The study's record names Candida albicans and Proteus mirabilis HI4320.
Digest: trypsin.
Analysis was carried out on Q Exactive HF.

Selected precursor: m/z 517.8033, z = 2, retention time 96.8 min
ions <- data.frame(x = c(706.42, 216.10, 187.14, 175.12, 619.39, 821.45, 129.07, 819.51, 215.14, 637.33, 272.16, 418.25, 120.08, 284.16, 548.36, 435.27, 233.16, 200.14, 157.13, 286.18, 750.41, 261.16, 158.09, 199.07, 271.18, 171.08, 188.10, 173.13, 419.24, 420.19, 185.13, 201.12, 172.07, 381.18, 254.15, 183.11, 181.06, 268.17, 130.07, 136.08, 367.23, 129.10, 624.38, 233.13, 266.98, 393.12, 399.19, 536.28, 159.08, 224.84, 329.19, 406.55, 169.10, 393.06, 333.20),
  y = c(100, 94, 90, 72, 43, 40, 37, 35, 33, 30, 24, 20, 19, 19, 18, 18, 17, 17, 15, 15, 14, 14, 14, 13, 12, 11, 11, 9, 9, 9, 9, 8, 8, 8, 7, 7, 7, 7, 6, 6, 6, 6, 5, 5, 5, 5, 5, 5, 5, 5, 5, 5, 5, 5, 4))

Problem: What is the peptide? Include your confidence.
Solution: {"TNISAIFIR": "secure, 99%"}

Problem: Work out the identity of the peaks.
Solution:
175.12 y1
435.27 y3
548.36 y4
619.39 y5
706.42 y6
819.51 y7
216.10 b2
329.19 b3
158.09 y1-NH3
271.18 y2-NH3
418.25 y3-NH3
199.07 b2-NH3
188.10 a2
157.13 int AI-CO
159.08 int SA
173.13 int IS-CO
183.11 int IS-H2O
185.13 int AI
201.12 int IS
233.16 int IF-CO
254.15 int ISA-H2O
261.16 int IF
272.16 int ISA
120.08 immonium F
Probably mixed in: TLAITVFDR (2+), giving b2 215.14, b3 286.18, y4 536.28, y5 637.33, y6 750.41, y7 821.45